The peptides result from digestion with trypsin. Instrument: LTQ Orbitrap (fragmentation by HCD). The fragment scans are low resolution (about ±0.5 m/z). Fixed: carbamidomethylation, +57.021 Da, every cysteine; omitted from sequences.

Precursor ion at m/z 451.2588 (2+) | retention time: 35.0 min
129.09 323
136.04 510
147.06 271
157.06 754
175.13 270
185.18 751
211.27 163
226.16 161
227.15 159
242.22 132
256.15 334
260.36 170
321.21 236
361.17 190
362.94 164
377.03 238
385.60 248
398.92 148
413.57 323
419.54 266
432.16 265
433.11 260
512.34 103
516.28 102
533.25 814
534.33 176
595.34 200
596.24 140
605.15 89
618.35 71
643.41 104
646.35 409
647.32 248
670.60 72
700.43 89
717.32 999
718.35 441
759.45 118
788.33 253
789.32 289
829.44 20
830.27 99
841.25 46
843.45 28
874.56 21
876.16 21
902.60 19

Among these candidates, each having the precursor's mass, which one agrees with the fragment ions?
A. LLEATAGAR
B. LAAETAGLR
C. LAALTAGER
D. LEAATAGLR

C, LAALTAGER.

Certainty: confident
Ion assignments: 175.13 [y1 +R], 361.17 [y3 +GE], 432.16 [y4 +A], 533.25 [y5 +T], 646.35 [y6 +L], 717.32 [y7 +A], 788.33 [y8 +A], 185.18 [b2 +LA], 256.15 [b3 +A], 157.06 [a2 or y1-H2O], 534.33 [y5+i], 718.35 [y7+i]